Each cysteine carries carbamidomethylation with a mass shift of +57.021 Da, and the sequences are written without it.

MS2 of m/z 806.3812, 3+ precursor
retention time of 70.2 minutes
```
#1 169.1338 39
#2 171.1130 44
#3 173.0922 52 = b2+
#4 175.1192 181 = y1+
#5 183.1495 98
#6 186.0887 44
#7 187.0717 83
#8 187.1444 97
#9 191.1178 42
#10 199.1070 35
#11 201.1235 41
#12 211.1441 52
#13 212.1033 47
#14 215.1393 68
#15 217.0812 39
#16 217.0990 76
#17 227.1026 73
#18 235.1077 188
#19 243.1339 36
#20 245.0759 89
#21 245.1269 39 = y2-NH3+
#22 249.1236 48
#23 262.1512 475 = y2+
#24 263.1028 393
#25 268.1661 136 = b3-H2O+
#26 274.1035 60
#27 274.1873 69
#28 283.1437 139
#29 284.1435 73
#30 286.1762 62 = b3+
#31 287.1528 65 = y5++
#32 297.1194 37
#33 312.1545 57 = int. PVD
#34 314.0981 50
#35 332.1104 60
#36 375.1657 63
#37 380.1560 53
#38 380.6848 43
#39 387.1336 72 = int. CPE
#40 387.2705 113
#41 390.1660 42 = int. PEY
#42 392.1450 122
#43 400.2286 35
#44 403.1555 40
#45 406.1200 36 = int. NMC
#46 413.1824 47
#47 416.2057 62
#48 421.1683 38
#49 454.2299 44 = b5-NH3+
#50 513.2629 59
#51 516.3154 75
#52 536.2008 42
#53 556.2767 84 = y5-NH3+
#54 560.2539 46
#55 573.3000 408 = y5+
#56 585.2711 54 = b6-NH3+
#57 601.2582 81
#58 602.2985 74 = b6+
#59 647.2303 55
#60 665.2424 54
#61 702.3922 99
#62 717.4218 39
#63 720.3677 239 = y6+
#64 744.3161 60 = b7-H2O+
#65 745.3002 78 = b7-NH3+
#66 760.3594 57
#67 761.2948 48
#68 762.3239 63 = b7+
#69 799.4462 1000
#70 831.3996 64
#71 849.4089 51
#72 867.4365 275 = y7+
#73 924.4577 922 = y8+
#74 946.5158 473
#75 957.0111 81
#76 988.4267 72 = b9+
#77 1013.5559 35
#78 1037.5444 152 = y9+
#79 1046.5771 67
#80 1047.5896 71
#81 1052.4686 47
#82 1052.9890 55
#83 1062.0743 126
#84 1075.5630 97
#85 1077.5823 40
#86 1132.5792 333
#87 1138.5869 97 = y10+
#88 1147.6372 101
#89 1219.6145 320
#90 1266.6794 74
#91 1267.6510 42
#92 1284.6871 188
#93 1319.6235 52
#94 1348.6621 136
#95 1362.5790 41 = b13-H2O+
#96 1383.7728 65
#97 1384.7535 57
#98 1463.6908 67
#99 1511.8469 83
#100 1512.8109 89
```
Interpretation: ATIANMCPEYGATIGFFPVDSR (almost certain, 99%)
Modified residues: only the fixed ones; Chemical formula: C107H161N27O33S2; Bond coverage: 13 of 21

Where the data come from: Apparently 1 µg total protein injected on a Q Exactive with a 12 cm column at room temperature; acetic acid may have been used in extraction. enzyme=trypsin. Fragmentation by HCD.